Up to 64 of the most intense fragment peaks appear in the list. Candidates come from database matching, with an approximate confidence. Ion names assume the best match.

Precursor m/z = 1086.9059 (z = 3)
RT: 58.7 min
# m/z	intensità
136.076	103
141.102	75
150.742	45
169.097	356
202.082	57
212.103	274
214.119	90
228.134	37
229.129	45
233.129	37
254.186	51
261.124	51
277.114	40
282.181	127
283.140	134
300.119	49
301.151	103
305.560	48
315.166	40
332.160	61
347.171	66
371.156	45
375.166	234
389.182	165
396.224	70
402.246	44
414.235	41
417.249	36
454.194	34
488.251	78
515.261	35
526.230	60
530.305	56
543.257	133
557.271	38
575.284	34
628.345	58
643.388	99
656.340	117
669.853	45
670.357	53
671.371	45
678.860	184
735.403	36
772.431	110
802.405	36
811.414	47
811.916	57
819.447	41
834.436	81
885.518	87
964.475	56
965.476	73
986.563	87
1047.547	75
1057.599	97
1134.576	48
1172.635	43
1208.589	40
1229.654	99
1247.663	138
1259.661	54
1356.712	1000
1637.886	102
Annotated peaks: 402.25 is y3 | 530.31 is y4 | 643.39 is y5 | 772.43 is y6 | 885.52 is y7 | 986.56 is y8 | 1057.60 is y9 | 1172.64 is y10 | 1259.66 is y11 | 1356.71 is y12 | 678.86 is y12++ | 735.40 is y13++ | 1637.89 is y15 | 819.45 is y15++ | 214.12 is b2 | 301.15 is b3 | 414.24 is b4 | 1047.55 is b9 | 1134.58 is b10 | 1247.66 is b11 | 811.41 is b14++ | 669.85 is y12-H2O++ | 283.14 is b3-H2O | 396.22 is b4-H2O | 1229.65 is b11-H2O | 802.41 is b14-H2O++ | 141.10 is internal PA-CO | 169.10 is internal PA | 202.08 is internal NS | 212.10 is internal PN | 228.13 is internal NL | 233.13 is internal YP-CO | 261.12 is internal YP | 282.18 is internal PAI | 300.12 is internal PSD | 315.17 is internal NSI | 332.16 is internal YPA | 371.16 is internal PSDA | 375.17 is internal PNY | 488.25 is internal LPNY | 543.26 is internal PNYPA | 656.34 is internal PNYPAI | 136.08 is Y immonium | 670.36 is y12-H2O++ isotope | 811.92 is b14++ isotope
Potential peptides:
1. VNSIYQDKVSLPNYPAIPSDATLEIQNLR - firm
Modified residues: none
Error: +0.8 ppm
Matched intensity: 82%
Backbone bonds with an ion: 18 of 28
Order not shown by the fragments: V1-N2, Y5-V9, P12-Y14, P15-A16, N27-R29

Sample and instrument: The origin of the sample is Mus musculus. Sample details: treatment: pulsed SILAC heavy lysine diet. The digest was prepared with trypsin. How were the ions fragmented? By HCD.